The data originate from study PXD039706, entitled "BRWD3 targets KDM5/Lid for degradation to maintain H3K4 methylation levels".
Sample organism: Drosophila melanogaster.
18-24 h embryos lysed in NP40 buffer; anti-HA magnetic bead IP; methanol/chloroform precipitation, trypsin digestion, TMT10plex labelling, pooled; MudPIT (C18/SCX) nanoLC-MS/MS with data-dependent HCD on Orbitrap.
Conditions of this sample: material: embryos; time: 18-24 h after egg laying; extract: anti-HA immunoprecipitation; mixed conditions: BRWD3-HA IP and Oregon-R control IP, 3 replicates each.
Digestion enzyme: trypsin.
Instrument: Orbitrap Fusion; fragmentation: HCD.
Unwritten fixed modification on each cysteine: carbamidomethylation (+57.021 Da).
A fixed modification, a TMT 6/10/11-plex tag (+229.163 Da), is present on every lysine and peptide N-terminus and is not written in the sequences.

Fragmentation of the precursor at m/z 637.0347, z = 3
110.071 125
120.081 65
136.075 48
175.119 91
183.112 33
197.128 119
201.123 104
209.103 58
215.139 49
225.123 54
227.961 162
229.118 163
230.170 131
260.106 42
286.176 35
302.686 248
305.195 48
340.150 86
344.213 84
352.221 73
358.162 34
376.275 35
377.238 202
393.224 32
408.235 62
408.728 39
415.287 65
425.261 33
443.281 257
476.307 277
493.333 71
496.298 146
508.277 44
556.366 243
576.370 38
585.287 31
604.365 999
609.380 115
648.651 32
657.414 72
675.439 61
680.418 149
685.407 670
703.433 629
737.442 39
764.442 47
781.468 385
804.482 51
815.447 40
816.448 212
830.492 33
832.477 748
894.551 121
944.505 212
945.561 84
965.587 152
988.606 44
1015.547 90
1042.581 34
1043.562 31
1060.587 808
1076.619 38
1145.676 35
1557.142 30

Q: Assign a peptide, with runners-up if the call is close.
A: NVIEMQAITALAHLR
Estimated confidence: 99%
Lower-ranked matches: none

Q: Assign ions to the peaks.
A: 175.12 y1; 425.26 y3; 496.30 y4; 609.38 y5; 305.20 y5^2; 680.42 y6; 781.47 y7; 894.55 y8; 965.59 y9; 344.21 b1; 443.28 b2; 556.37 b3; 685.41 b4; 816.45 b5; 944.51 b6; 1015.55 b7; 408.24 y3-17; 764.44 y7-17; 1076.62 y10-17; 415.29 a2; 657.41 a4; 286.18 int AIT; 393.22 int ALAH; 110.07 imm(H); 230.17 tag ion

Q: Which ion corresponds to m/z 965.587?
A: The identity of the m/z 965.587 peak is y9: the last 9 residues (AITALAHLR), charge 1+.

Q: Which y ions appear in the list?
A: y1, y3, y4, y5, y6, y7, y8 and y9.

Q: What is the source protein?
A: Nucleolar GTP-binding protein 1 (Non1, Q9V411), residues 234 to 248 (not unique: other genes encoding it, 2).

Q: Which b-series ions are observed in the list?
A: b1, b2, b3, b4, b5, b6 and b7.